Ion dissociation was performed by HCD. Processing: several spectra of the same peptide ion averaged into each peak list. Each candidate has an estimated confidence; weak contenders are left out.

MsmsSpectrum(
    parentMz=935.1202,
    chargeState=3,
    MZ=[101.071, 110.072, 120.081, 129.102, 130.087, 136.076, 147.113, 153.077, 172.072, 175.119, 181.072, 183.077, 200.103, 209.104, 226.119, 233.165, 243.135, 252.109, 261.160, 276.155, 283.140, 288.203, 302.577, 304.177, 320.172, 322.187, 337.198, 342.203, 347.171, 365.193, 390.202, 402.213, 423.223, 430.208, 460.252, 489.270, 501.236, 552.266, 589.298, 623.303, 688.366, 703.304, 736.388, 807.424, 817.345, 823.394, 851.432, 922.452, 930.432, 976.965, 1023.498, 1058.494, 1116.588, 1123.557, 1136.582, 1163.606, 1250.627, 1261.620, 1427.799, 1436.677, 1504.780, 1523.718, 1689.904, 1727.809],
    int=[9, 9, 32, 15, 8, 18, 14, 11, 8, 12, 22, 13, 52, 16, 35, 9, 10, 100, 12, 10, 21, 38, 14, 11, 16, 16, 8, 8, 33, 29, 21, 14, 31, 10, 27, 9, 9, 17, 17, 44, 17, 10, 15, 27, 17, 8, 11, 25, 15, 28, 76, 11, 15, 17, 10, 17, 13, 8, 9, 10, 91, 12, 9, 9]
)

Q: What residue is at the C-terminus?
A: K, lysine.

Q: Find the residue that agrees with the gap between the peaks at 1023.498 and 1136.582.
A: Difference 113.084, in line with leucine or isoleucine (L/I) (residue mass 113.084).

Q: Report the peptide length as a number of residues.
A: Length: 25 residues.

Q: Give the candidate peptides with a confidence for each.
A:
#1 AQFLEVYPQGFSGENITDAIAEFEK (prob. 0.99)

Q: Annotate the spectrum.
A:
147.113,y1+
276.155,y2+
423.223,y3+
552.266,y4+
623.303,y5+
736.388,y6+
807.424,y7+
922.452,y8+
1023.498,y9+
1136.582,y10+
1250.627,y11+
1436.677,y13+
1523.718,y14+
1727.809,y16+
976.965,y18++
1058.494,y19++
200.103,b2+
347.171,b3+
460.252,b4+
589.298,b5+
688.366,b6+
851.432,b7+
129.102,y1-H2O+
130.087,y1-NH3+
183.077,b2-NH3+
226.119,PQ internal
233.165,FL-CO internal
243.135,LE internal
261.160,FL internal
283.140,PQG internal
342.203,LEV internal
390.202,FLE internal
430.208,PQGF internal
489.270,FLEV internal
101.071,Q immonium
120.081,F immonium
136.076,Y immonium

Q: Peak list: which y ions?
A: y1, y2, y3, y4, y5, y6, y7, y8, y9, y10, y11, y13, y14, y16, y18 and y19.